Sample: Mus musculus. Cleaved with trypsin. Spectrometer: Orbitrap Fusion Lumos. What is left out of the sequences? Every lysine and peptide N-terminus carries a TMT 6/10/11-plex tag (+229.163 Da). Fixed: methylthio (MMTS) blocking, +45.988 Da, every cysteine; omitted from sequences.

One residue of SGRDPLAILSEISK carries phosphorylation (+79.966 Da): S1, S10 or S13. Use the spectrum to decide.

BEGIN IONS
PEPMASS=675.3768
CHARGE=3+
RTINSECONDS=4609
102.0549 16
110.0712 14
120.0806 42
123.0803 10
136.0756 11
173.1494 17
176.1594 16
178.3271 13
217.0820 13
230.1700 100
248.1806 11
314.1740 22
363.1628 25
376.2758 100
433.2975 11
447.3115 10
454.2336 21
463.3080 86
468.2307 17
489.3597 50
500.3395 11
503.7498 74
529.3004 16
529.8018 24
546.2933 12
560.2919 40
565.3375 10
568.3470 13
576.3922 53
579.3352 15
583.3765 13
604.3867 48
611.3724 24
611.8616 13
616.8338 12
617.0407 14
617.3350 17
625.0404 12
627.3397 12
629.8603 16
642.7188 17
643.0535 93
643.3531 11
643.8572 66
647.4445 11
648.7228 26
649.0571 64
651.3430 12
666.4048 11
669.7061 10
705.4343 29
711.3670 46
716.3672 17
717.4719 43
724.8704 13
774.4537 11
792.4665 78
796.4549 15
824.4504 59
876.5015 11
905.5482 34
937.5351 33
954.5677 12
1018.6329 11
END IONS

S[+79.9663]GRDPLAILSEISK, with S1 as the site. A fit to b7 2+ at 503.7498, b8 2+ at 560.2919 and y5 at 792.4665 is obtained with S1 and not with S10. Localization to S1 is in line with y2 at 463.3080, b7 2+ at 503.7498 and y5 at 792.4665; localization to S13 is not.

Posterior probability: 99%
Ions assigned: 230.17 = tag ion, 376.28 = y1, 463.31 = y2, 792.47 = y5, 503.75 = b7 2+, 576.39 = y3, 560.29 = b8 2+, 905.55 = y6, 705.43 = y4, 363.16 = b4 2+, 314.17 = b4-H3PO4 2+, 642.72 = parent-H3PO4 3+, 468.23 = b6 2+, 617.34 = b9 2+ iso1, 102.05 = immonium E, 724.87 = b11 2+, 627.34 = b4-H3PO4, 651.34 = b10-H2O 2+, 616.83 = b9 2+, 774.45 = y5-H2O, 1018.63 = y7, 669.71 = parent-NH3 3+